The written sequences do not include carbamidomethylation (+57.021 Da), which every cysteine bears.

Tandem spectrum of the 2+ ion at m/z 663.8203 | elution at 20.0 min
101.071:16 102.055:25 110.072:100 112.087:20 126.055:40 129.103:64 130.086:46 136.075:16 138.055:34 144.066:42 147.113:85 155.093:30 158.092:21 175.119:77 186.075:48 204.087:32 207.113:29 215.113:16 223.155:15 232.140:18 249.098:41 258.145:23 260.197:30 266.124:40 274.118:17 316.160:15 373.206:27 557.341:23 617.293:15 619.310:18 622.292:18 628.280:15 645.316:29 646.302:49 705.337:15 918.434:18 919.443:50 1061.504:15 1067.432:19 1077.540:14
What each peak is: 147.113 y1 +K, 260.197 y2 +I, 705.337 y6, 1061.504 y9 +QEV, 266.124 b2 +HQ, 622.292 b5 +QEV, 1067.432 b9, 129.103 y1-H2O, 130.086 y1-NH3, 249.098 b2-NH3, 101.071 imm Q, 102.055 imm E, 110.072 imm H
Match: HQQEVSDNEIK [strong]
Calculated mass: 1325.6212 Da | Error: +3.7 ppm | Bonds covered: 4 of 10 | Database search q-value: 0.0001 | Source protein: Receptor-mediated endocytosis protein 6 (rme-6, Q9GYH7) | Residues: 41-51 | Protein's organism: Caenorhabditis elegans | Neutral mass: 1325.626 Da | Order taken from the database: H1-Q2, Q3-V5, S6-E9

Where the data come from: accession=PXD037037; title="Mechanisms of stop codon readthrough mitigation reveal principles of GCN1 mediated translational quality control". The study covers Caenorhabditis elegans and Homo sapiens. Digestion enzyme: trypsin. Fragment spectra were generated by HCD and measured on Q Exactive HF.